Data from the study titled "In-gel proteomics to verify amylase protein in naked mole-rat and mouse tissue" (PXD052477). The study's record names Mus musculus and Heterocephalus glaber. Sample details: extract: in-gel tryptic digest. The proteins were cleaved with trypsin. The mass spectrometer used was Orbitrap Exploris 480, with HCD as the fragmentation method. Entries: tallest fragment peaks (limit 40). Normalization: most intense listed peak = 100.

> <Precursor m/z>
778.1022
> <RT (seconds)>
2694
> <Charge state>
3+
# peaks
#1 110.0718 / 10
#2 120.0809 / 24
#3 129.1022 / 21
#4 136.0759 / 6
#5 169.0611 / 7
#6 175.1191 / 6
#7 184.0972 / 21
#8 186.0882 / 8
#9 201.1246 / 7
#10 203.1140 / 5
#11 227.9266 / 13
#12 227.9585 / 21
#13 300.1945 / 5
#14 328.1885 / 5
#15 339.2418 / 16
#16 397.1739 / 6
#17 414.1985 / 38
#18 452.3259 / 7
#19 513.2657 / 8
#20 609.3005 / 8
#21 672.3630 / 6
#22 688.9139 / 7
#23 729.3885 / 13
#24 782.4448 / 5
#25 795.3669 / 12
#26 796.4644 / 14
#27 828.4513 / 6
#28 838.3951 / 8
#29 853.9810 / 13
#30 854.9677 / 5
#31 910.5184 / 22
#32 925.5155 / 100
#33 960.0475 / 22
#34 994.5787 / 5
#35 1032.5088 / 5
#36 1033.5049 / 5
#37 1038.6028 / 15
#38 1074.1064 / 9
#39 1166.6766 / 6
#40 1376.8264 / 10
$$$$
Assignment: GQK[Succinyl]VLDSGAPIKIPVGPETLGR - probable
PTMs: succinylation on K3; Share of listed intensity explained: 66%; Neutral mass: 2331.285 Da; Residues the ladder does not order: G1-Q2, S7-A9, P10-I11, P17-G21
Fragment assignments: 175.12: y1 | 672.36: y6 | 729.39: y7 | 828.45: y8 | 925.52: y9 | 1038.60: y10 | 1166.68: y11 | 1376.83: y13 | 688.91: y13++ | 796.46: y16++ | 853.98: y17++ | 910.52: y18++ | 960.05: y19++ | 1074.11: y20++ | 186.09: b2 | 414.20: b3 | 513.27: b4 | 169.06: b2-NH3 | 397.17: b3-NH3 | 300.19: internal K[Succinyl]V-CO | 328.19: internal K[Succinyl]V | 339.24: internal PIK | 452.33: internal PIKI